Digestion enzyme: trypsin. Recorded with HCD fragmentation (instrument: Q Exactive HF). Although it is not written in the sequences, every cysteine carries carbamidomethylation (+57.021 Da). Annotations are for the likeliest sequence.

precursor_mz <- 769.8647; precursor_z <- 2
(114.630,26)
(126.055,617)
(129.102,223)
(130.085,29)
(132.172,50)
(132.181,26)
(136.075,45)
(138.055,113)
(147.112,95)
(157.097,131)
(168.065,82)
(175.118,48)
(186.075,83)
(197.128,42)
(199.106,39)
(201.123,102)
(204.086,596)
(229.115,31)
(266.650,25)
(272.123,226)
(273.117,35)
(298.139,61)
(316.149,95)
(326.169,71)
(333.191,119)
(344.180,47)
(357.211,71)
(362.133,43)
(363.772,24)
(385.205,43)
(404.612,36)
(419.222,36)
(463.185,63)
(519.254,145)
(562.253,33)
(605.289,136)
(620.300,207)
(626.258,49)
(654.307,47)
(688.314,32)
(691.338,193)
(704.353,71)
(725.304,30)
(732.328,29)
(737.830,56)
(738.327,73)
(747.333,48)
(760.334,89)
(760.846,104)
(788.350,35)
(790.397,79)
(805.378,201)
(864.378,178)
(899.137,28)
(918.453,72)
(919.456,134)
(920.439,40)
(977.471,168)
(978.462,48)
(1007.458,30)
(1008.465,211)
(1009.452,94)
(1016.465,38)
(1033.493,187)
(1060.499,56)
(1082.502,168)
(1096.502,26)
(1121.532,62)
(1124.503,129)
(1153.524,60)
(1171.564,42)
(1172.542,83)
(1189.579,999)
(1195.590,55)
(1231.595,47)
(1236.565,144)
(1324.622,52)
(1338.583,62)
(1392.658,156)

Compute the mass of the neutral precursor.
M = (m/z − 1.00728) × 2 = 1537.715 Da.

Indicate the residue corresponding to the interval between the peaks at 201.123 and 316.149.
The difference is 115.026, which corresponds to aspartate (D), residue mass 115.027.

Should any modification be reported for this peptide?
Modified: yes (oxidation on M5).

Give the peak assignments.
mz,ion
129.102,y1-H2O
864.378,y9
977.471,y10
605.289,y7
1124.503,y11
760.846,prec-H2O²⁺
201.123,b2
316.149,b3
147.112,y1
704.353,y8
1338.583,y13
298.139,b3-H2O
1060.499,y11-CH4SO
419.222,y5
562.253,b5
130.085,y1-NH3

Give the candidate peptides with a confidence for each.
* VTDVM[Oxidation]LCVGETGGGK, probability 99%

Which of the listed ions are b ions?
b2, b3 and b5.